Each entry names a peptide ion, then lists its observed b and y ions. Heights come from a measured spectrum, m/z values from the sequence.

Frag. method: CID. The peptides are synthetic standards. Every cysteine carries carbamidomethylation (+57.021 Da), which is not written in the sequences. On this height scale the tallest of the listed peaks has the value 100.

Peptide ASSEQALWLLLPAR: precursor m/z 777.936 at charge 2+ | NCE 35
[246.108, 1] = b3; [246.156, 1] = y2; [343.209, 71] = y3; [375.151, 1] = b4; [434.774, 1] = y7^2; [456.293, 100] = y4; [491.316, 1] = y8^2; [503.210, 1] = b5
[569.377, 23] = y5; [574.247, 3] = b6; [590.864, 1] = y10^2; [655.385, 1] = y11^2; [682.461, 25] = y6; [687.331, 11] = b7; [698.901, 1] = y12^2; [742.417, 1] = y13^2
[868.540, 26] = y7; [873.410, 13] = b8; [981.624, 8] = y8; [986.494, 18] = b9; [1052.661, 5] = y9; [1099.578, 76] = b10; [1180.720, 3] = y10; [1212.662, 77] = b11
[1309.715, 1] = b12; [1309.763, 1] = y11; [1380.752, 1] = b13; [1396.795, 1] = y12

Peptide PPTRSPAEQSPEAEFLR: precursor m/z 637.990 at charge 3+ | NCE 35
[195.113, 1] = b2; [218.139, 1] = y3^2; [226.634, 1] = b4^2; [270.150, 1] = b5^2; [282.661, 1] = y4^2; [288.203, 2] = y2; [296.160, 1] = b3; [318.677, 1] = b6^2
[354.195, 4] = b7^2; [418.717, 18] = b8^2; [431.227, 52] = y7^2; [435.271, 15] = y3; [452.262, 4] = b4; [474.743, 12] = y8^2; [482.746, 37] = b9^2; [526.262, 56] = b10^2
[538.772, 1] = y9^2; [539.294, 3] = b5; [564.314, 10] = y4; [574.788, 3] = b11^2; [603.293, 1] = y10^2; [639.310, 1] = b12^2; [674.828, 2] = b13^2; [687.338, 2] = y12^2
[707.383, 7] = b7; [730.854, 3] = y13^2; [739.350, 13] = b14^2; [764.394, 15] = y6; [808.905, 2] = y14^2; [812.884, 3] = b15^2; [836.426, 15] = b8; [859.429, 16] = y15^2
[861.446, 100] = y7; [869.426, 3] = b16^2; [948.479, 27] = y8; [964.485, 12] = b9; [1051.517, 15] = b10; [1076.537, 6] = y9; [1205.580, 1] = y10; [1276.617, 1] = y11
[1277.612, 1] = b12; [1348.649, 1] = b13; [1373.670, 1] = y12; [1460.702, 1] = y13; [1624.760, 1] = b15

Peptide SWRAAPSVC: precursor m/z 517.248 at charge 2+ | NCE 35
[179.048, 33] = y1; [251.132, 1] = b4^2; [274.119, 2] = b2; [278.117, 10] = y2; [335.177, 1] = b6^2; [365.149, 2] = y3; [380.692, 1] = y7^2; [428.227, 10] = b8^2
[430.220, 6] = b3; [462.202, 97] = y4; [501.257, 4] = b4; [533.239, 10] = y5; [572.294, 100] = b5; [604.276, 5] = y6; [669.347, 3] = b6; [756.379, 15] = b7
[760.377, 5] = y7; [855.447, 98] = b8; [946.456, 1] = y8

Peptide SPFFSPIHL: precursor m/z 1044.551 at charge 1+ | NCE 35
[332.160, 2] = b3; [382.245, 4] = y3; [479.229, 71] = b4; [479.298, 71] = y4; [566.261, 38] = b5; [566.330, 38] = y5; [663.314, 5] = b6; [713.398, 70] = y6
[776.398, 29] = b7; [860.466, 78] = y7; [913.457, 100] = b8; [957.519, 8] = y8

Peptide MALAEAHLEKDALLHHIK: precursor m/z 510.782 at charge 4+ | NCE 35
[147.113, 2] = y1; [178.776, 1] = y4^3; [199.132, 2] = y3^2; [203.085, 100] = b2; [216.471, 1] = y5^3; [254.166, 1] = y6^3; [260.197, 7] = y2; [267.661, 6] = y4^2
[316.169, 37] = b3; [316.187, 37] = y8^3; [324.203, 8] = y5^2; [362.676, 4] = b7^2; [365.527, 1] = b10^3; [380.745, 5] = y6^2; [387.206, 6] = b4; [397.256, 16] = y3
[401.900, 1] = y10^3; [416.264, 68] = y7^2; [419.218, 4] = b8^2; [465.243, 6] = b13^3; [473.777, 58] = y8^2; [485.281, 16] = y12^3; [502.938, 19] = b14^3; [516.249, 3] = b5
[534.315, 30] = y4; [537.825, 8] = y9^2; [547.787, 1] = b10^2; [551.974, 90] = y14^3; [587.286, 2] = b6; [594.310, 9] = b16^3; [602.346, 11] = y10^2; [605.300, 24] = b11^2
[632.005, 45] = b17^3; [640.819, 17] = b12^2; [647.399, 22] = y5; [658.888, 39] = y11^2; [697.361, 5] = b13^2; [724.345, 2] = b7; [727.417, 18] = y12^2; [753.903, 2] = b14^2
[760.483, 8] = y6; [762.936, 23] = y13^2; [822.432, 5] = b15^2; [827.457, 28] = y14^2; [831.520, 3] = y7; [837.429, 2] = b8; [862.976, 43] = y15^2; [890.962, 10] = b16^2
[946.547, 2] = y8; [947.504, 1] = b17^2; [966.471, 2] = b9; [1094.566, 1] = b10

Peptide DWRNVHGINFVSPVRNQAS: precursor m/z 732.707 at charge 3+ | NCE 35
[288.148, 1] = y5^2; [302.114, 1] = b2; [337.683, 1] = y6^2; [386.209, 4] = y7^2; [404.696, 8] = b6^2; [419.188, 4] = y4; [429.725, 3] = y8^2; [433.207, 20] = b7^2
[458.215, 2] = b3; [479.259, 1] = y9^2; [489.749, 29] = b8^2; [546.770, 51] = b9^2; [552.793, 3] = y10^2; [572.258, 3] = b4; [575.290, 7] = y5; [609.815, 4] = y11^2
[620.305, 63] = b10^2; [666.357, 11] = y12^2; [669.839, 78] = b11^2; [671.326, 30] = b5; [674.358, 66] = y6; [694.868, 63] = y13^2; [713.355, 68] = b12^2; [763.397, 8] = y14^2
[771.411, 60] = y7; [808.385, 22] = b6; [811.415, 9] = b14^2; [858.443, 100] = y8; [865.406, 6] = b7; [869.953, 3] = y16^2; [889.466, 8] = b15^2; [946.487, 5] = b16^2
[948.003, 2] = y17^2; [957.511, 34] = y9; [978.490, 7] = b8; [1010.517, 10] = b17^2; [1046.035, 2] = b18^2; [1092.533, 2] = b9; [1104.580, 12] = y10; [1218.623, 13] = y11
[1239.602, 1] = b10; [1331.707, 1] = y12; [1338.670, 3] = b11; [1388.728, 4] = y13; [1425.702, 1] = b12

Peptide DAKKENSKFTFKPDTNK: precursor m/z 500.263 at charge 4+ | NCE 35
[147.113, 2] = y1; [148.425, 1] = b4^3; [158.087, 1] = b3^2; [187.071, 5] = b2; [191.439, 1] = b5^3; [222.134, 1] = b4^2; [229.454, 1] = b6^3; [234.798, 2] = y6^3
[239.119, 1] = y4^2; [258.464, 2] = b7^3; [261.156, 4] = y2; [287.645, 52] = y5^2; [301.163, 1] = b8^3; [315.166, 2] = b3; [343.677, 3] = b6^2; [350.186, 3] = b9^3
[351.693, 4] = y6^2; [362.203, 24] = y3; [366.526, 2] = y9^3; [387.193, 1] = b7^2; [409.224, 4] = y10^3; [425.227, 6] = y7^2; [438.235, 7] = y11^3; [443.261, 7] = b4
[451.241, 26] = b8^2; [475.589, 33] = b12^3; [475.751, 33] = y8^2; [476.249, 81] = y12^3; [477.230, 22] = y4; [519.263, 5] = y13^3; [524.775, 12] = b9^2; [546.282, 21] = b14^3
[549.285, 31] = y9^2; [561.962, 52] = y14^3; [572.304, 10] = b5; [574.283, 100] = y5; [575.299, 35] = b10^2; [579.965, 37] = b15^3; [604.660, 52] = y15^3; [613.332, 13] = y10^2
[617.979, 29] = b16^3; [628.339, 14] = y16^3; [648.833, 56] = b11^2; [656.848, 11] = y11^2; [686.347, 9] = b6; [702.378, 5] = y6; [712.880, 43] = b12^2; [713.870, 12] = y12^2
[761.407, 2] = b13^2; [773.379, 2] = b7; [778.391, 5] = y13^2; [818.920, 1] = b14^2; [842.439, 1] = y14^2; [849.446, 2] = y7; [869.444, 2] = b15^2; [901.474, 2] = b8
[906.486, 1] = y15^2; [926.465, 1] = b16^2; [950.494, 1] = y8; [1048.542, 1] = b9; [1097.563, 1] = y9; [1149.590, 1] = b10; [1225.658, 1] = y10; [1296.658, 1] = b11